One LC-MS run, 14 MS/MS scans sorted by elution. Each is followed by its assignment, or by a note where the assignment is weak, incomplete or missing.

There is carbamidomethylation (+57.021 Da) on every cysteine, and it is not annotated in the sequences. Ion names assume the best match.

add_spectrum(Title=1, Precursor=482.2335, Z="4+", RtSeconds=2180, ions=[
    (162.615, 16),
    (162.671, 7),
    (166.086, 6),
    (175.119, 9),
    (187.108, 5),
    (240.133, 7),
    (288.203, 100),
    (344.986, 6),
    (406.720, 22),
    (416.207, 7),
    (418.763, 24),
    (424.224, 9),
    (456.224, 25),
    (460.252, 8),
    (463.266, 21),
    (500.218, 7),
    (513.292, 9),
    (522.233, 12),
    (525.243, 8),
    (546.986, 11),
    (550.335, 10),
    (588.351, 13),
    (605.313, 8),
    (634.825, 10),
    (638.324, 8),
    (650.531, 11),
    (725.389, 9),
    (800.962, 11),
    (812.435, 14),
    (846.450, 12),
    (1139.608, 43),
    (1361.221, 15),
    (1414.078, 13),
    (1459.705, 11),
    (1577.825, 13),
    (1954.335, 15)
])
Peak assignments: {"175.119": "y1", "288.203": "y2", "460.252": "y4", "588.351": "y5", "812.435": "y7", "406.720": "y7^2+", "463.266": "y8^2+", "1139.608": "y10", "634.825": "y11^2+", "240.133": "b2-NH3"}
Leading candidate: QKS[Phospho]FSEDVISHKGDLR, probability 0.55 or QKSFS[Phospho]EDVISHKGDLR, probability 0.45
Precursor neutral mass: 1924.905 Da

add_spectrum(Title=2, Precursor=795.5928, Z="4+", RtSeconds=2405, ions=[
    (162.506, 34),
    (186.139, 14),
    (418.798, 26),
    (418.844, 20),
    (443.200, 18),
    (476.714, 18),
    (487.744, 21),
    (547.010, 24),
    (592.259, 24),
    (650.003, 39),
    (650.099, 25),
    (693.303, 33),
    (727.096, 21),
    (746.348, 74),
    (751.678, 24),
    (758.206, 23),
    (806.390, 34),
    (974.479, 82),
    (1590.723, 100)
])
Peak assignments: {"592.259": "y6", "693.303": "y7", "806.390": "y8", "974.479": "y10", "487.744": "y10^2+"}
Leading candidate: T[Phospho]KEYISNDAAQSDDDEKSQPALTDTDGGK, probability 0.20 or TKEYIS[Phospho]NDAAQSDDDEKSQPALTDTDGGK, probability 0.15 or TKEYISNDAAQS[Phospho]DDDEKSQPALTDTDGGK, probability 0.10 or TKEY[Phospho]ISNDAAQSDDDEKSQPALTDTDGGK, probability 0.10
Precursor neutral mass: 3178.342 Da

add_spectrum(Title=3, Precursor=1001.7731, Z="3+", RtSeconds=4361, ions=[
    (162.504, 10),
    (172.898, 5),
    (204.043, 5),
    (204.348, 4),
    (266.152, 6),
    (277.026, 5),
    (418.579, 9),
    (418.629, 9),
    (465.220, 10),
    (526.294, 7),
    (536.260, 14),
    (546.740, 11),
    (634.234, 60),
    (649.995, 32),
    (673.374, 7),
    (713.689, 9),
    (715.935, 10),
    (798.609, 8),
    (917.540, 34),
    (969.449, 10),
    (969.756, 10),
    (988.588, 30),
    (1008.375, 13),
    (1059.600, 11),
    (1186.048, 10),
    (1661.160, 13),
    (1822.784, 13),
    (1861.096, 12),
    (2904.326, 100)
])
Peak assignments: {"917.540": "y9", "988.588": "y10", "1059.600": "y11", "673.374": "y14^2+", "634.234": "b6", "1008.375": "b20^2+", "465.220": "b5-H3PO4", "536.260": "b6-H3PO4"}
Leading candidate: [Gln->pyro-Glu]-QRGS[Phospho]AAPSTS[Phospho]EDAAADTANAAGQSSVALKK, probability 0.25 or [Gln->pyro-Glu]-QRGS[Phospho]AAPS[Phospho]TSEDAAADTANAAGQSSVALKK, probability 0.20 or [Gln->pyro-Glu]-QRGS[Phospho]AAPST[Phospho]SEDAAADTANAAGQSSVALKK, probability 0.10
Precursor neutral mass: 3002.297 Da

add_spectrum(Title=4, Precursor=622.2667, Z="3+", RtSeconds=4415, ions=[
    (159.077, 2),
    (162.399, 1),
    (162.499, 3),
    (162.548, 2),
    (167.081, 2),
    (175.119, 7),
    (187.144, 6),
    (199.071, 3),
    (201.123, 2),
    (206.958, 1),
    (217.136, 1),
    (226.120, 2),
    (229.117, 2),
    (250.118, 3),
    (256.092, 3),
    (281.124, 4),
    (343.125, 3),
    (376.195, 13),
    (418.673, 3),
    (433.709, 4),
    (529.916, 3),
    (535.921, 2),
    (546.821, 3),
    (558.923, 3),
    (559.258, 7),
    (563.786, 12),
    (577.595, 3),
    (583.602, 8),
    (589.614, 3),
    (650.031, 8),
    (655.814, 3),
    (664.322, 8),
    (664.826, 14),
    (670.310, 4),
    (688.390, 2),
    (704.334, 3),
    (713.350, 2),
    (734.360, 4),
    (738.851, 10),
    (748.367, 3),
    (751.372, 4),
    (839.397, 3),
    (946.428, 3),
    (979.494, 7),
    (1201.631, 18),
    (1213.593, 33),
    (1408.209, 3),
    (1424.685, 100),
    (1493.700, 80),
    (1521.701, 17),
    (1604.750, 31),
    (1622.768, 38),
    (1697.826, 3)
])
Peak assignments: {"175.119": "y1", "376.195": "y5^2+", "433.709": "y6^2+", "979.494": "y7", "563.786": "y8^2+", "1213.593": "y9", "664.322": "y10^2+", "1424.685": "y11", "734.360": "y5-NH3", "655.814": "y10-NH3^2+", "704.334": "y11-NH3^2+", "1493.700": "y12-H3PO4", "1622.768": "y13-H3PO4", "256.092": "b3-H2O", "343.125": "b4-H3PO4", "201.123": "internal LD-CO", "229.117": "internal LD"}
Leading candidate: GSES[Phospho]PNSFLDQEYRR, probability 0.75 or GS[Phospho]ESPNSFLDQEYRR, probability 0.25
Precursor neutral mass: 1863.778 Da

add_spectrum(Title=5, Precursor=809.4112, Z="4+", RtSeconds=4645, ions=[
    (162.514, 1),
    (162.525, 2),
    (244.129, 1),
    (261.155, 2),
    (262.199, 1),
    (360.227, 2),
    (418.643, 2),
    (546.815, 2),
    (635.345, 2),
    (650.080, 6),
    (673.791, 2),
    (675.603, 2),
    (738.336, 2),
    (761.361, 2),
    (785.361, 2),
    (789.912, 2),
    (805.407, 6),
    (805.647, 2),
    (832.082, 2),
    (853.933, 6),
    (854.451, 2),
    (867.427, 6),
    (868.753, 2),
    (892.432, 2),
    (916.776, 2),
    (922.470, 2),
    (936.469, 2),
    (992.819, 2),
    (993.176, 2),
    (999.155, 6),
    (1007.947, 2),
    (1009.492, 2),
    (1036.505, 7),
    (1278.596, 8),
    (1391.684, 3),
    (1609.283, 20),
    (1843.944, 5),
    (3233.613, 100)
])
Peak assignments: {"261.155": "y2", "360.227": "y3", "635.345": "y5", "1278.596": "y10", "1391.684": "y11", "789.912": "b13^2+", "853.933": "b14^2+", "1843.944": "b15", "922.470": "b15^2+", "867.427": "b21^3+", "244.129": "y2-NH3"}
Leading candidate: KLMQLQHEKAELEQHLEQEQEFQVNK, probability 0.90
Formula: C140H224N40O46S | Error: +0.6 ppm | Cleavages seen: 7 of 25 | Precursor neutral mass: 3233.616 Da

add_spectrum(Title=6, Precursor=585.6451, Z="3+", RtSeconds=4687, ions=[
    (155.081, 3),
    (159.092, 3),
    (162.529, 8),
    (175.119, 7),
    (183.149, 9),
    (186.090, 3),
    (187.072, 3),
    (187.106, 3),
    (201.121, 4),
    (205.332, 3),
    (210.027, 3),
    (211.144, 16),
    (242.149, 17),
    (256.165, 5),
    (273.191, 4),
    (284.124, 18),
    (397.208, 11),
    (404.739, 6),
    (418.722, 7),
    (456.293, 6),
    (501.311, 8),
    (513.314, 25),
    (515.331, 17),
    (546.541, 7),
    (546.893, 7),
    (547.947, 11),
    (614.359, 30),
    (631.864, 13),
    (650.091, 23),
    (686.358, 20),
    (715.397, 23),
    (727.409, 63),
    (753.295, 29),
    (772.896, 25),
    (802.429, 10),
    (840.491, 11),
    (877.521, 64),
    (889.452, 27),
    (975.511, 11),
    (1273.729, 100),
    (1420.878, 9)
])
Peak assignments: {"175.119": "y1", "515.331": "y4", "727.409": "y6", "840.491": "y7", "772.896": "y13^2+", "547.947": "y14^3+", "211.144": "b2", "631.864": "y11-H3PO4^2+", "183.149": "a2"}
Leading candidate: LPPSS[Phospho]PQKIPDVQLR, probability 0.90
Formula: C75H128N21O25P | Error: +0.4 ppm | Cleavages seen: 6 of 14 | Precursor neutral mass: 1753.913 Da

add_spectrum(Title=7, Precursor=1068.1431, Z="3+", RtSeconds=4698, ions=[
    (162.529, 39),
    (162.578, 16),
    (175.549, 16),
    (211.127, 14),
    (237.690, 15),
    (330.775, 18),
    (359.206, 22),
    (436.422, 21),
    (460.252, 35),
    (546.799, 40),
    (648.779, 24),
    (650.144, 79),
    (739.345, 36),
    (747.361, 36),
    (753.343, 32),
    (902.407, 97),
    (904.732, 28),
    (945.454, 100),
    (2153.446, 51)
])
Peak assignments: {"359.206": "y3", "460.252": "y4", "747.361": "y7", "945.454": "y9", "648.779": "y12^2+", "739.345": "b6", "902.407": "b7", "753.343": "b14^2+"}
Leading candidate: SDRPPWYSSGPSSTVSSAGPSS[Phospho]PTTADTSPR, probability 0.70 or SDRPPWYSSGPSSTVSSAGPS[Phospho]SPTTADTSPR, probability 0.10
Precursor neutral mass: 3201.407 Da

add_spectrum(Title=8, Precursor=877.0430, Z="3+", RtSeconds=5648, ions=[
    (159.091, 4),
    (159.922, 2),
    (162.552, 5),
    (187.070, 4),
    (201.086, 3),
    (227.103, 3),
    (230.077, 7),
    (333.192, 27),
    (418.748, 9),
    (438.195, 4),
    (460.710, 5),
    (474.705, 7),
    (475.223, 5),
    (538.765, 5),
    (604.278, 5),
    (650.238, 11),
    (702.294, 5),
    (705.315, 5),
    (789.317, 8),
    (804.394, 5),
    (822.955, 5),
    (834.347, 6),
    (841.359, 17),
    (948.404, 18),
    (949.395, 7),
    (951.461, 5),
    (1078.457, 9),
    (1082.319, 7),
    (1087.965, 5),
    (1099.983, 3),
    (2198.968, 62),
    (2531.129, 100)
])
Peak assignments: {"333.192": "y2", "705.315": "y6", "804.394": "y7", "951.461": "y8", "841.359": "y14^2+", "948.404": "b7", "474.705": "b7^2+", "789.317": "b12^2+", "538.765": "b9-H3PO4^2+", "2198.968": "b19-H3PO4", "1099.983": "b19-H3PO4^2+", "187.070": "internal EG", "201.086": "internal AE", "227.103": "internal PE", "159.091": "imm. W"}
Leading candidate: RRTS[Phospho]GYFPENCETFVAEGDWK, probability 0.55 or RRT[Phospho]SGYFPENCETFVAEGDWK, probability 0.30
Precursor neutral mass: 2628.107 Da

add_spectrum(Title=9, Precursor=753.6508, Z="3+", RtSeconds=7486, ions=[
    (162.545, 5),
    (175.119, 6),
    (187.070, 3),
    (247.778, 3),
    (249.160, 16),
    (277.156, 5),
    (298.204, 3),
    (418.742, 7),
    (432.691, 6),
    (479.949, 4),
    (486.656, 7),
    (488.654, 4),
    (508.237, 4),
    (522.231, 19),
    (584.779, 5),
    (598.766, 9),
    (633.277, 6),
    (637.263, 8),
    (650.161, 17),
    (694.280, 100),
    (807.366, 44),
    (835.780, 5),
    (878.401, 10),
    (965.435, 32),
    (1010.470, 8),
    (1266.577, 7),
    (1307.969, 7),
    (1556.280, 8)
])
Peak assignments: {"175.119": "y1", "522.231": "y4", "637.263": "y5", "694.280": "y6", "807.366": "y7", "878.401": "y8", "965.435": "y9", "277.156": "b2", "1010.470": "b8-H3PO4", "598.766": "b10-H3PO4^2+", "249.160": "a2", "187.070": "internal GE"}
Leading candidate: YLLS[Phospho]RS[Phospho]IDGESALGDTMDR, probability 0.95
Formula: C87H145N25O39P2S | Error: -1.0 ppm | Cleavages seen: 8 of 18 | Precursor neutral mass: 2257.931 Da

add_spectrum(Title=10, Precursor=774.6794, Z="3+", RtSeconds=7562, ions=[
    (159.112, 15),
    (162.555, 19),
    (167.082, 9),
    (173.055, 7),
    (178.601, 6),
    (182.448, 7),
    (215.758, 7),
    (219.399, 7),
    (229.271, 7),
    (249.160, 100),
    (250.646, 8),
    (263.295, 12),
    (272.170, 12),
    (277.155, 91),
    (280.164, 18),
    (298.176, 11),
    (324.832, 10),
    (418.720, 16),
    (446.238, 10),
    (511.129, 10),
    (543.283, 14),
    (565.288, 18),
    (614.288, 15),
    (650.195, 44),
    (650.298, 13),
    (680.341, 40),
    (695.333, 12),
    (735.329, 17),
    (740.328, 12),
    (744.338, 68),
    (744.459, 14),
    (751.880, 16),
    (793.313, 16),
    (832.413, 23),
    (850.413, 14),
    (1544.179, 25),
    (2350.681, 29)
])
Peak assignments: {"272.170": "y2", "446.238": "y4", "680.341": "y6", "793.313": "y13^2+", "277.155": "b2", "565.288": "y5-H2O", "850.413": "y8-H3PO4", "614.288": "y11-H3PO4^2+", "744.338": "y13-H3PO4^2+", "249.160": "a2", "280.164": "internal PSL-H2O", "298.176": "internal PSL"}
Leading candidate: YIYPSLPYS[Phospho]PITS[Phospho]PHSSPR, probability 0.65 or YIYPSLPY[Phospho]SPITS[Phospho]PHSSPR, probability 0.15 or YIYPSLPYS[Phospho]PIT[Phospho]SPHSSPR, probability 0.05
Precursor neutral mass: 2321.016 Da

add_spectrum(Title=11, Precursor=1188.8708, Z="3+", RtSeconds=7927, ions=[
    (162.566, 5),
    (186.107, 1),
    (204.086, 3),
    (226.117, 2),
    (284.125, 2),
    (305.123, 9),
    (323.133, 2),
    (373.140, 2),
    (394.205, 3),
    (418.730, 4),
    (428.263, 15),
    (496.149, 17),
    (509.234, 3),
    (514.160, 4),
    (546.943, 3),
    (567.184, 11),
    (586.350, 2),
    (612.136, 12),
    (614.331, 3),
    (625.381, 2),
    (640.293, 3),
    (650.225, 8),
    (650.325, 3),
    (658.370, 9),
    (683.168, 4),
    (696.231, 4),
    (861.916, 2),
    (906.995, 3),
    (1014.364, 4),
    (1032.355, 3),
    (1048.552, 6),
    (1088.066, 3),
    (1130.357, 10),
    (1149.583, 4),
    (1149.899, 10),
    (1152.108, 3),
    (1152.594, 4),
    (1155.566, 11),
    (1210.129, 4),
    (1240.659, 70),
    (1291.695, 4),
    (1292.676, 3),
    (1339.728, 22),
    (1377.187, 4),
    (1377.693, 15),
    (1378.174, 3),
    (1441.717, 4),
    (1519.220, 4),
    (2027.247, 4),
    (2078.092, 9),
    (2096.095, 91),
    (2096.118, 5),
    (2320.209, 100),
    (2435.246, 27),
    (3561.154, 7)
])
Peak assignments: {"658.370": "y5", "1240.659": "y10", "1339.728": "y11", "906.995": "y16^2+", "2096.095": "y19", "1048.552": "y19^2+", "2435.246": "y22", "1377.187": "y25^2+", "1441.717": "y26^2+", "612.136": "b5", "683.168": "b6", "1130.357": "b10", "2078.092": "y19-H2O", "1152.108": "y21-H2O^2+", "1152.594": "y21-NH3^2+", "514.160": "b5-H3PO4", "1032.355": "b10-H3PO4", "226.117": "internal PQ", "284.125": "internal PAD", "394.205": "internal PQPA", "509.234": "internal PQPAD"}
Leading candidate: [Gln->pyro-Glu]-QS[Phospho]SMDAEGNFNPQPADTSSVVVPEKLDHFINK, probability 0.45 or [Gln->pyro-Glu]-QSS[Phospho]MDAEGNFNPQPADTSSVVVPEKLDHFINK, probability 0.40
Precursor neutral mass: 3563.591 Da

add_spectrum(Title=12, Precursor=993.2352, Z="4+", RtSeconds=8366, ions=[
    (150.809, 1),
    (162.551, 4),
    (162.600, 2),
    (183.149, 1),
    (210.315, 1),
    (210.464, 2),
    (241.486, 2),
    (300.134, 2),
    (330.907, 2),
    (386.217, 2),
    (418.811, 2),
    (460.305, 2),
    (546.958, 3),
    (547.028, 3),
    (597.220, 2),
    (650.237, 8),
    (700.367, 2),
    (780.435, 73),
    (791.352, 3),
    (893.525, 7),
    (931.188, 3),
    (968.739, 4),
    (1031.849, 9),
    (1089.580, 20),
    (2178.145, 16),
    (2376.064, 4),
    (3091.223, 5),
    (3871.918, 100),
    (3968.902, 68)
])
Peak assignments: {"386.217": "y4", "780.435": "y8", "893.525": "y9", "2178.145": "y21", "1089.580": "y21^2+", "791.352": "b15-H3PO4^2+", "2376.064": "b21-NH3", "968.739": "precursor-H3PO4^4+"}
Leading candidate: AMSECSHLS[Phospho]VPASLELPDKYPGGDVLDKLPSPIGGPR, probability 0.15 or AMS[Phospho]ECSHLSVPASLELPDKYPGGDVLDKLPSPIGGPR, probability 0.15 or AMSECS[Phospho]HLSVPASLELPDKYPGGDVLDKLPSPIGGPR, probability 0.15 or AMSECSHLSVPAS[Phospho]LELPDKYPGGDVLDKLPSPIGGPR, probability 0.10
Precursor neutral mass: 3968.912 Da

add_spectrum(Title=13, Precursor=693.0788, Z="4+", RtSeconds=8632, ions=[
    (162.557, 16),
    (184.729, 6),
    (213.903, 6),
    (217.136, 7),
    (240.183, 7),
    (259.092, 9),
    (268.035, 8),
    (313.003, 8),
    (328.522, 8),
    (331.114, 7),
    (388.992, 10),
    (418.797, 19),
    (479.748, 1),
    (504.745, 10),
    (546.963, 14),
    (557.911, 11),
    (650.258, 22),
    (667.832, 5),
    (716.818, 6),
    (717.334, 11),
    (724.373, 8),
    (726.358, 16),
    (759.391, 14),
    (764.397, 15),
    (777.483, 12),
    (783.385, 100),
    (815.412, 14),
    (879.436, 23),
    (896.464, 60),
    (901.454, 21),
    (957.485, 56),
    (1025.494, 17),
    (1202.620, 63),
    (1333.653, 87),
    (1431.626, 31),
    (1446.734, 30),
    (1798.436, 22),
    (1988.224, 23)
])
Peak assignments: {"1431.626": "y12", "726.358": "b6", "783.385": "b7", "896.464": "b8", "1025.494": "b9", "764.397": "y7-H3PO4", "901.454": "y8-H3PO4", "1202.620": "y11-H3PO4", "1333.653": "y12-H3PO4", "1446.734": "y13-H3PO4", "759.391": "y14-H3PO4^2+", "879.436": "b8-NH3", "504.745": "b9-NH3^2+", "259.092": "internal EE"}
Leading candidate: VIHDNFGIEEALMTTVHAYTAT[Phospho]QK, probability 0.50 or VIHDNFGIEEALMTTVHAYT[Phospho]ATQK, probability 0.40
Precursor neutral mass: 2768.286 Da

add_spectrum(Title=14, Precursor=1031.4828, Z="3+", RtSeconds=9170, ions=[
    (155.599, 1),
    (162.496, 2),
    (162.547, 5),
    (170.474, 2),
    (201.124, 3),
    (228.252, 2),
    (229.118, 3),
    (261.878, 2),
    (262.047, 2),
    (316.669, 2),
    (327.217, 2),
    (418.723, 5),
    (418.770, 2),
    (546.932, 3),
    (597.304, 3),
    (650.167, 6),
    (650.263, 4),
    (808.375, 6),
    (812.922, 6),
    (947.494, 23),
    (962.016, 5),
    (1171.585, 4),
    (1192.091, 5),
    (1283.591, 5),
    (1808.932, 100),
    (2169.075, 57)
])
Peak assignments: {"947.494": "y9", "1171.585": "y11", "812.922": "y16^2+", "1808.932": "y18", "2169.075": "y21", "1192.091": "y23^2+", "229.118": "b2", "1283.591": "b12-H3PO4", "201.124": "a2"}
Leading candidate: DLNS[Phospho]SLDVSCLPSPTAALSHPGLAAFSER, probability 0.55 or DLNSS[Phospho]LDVSCLPSPTAALSHPGLAAFSER, probability 0.30
Precursor neutral mass: 3091.427 Da

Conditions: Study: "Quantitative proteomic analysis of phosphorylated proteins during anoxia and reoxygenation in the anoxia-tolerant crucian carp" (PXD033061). Taxonomy: Carassius carassius. Recorded for this sample: material: brain; extract: phosphopeptides (TiO2 enrichment). Proteolysis: trypsin. Measured on Q Exactive.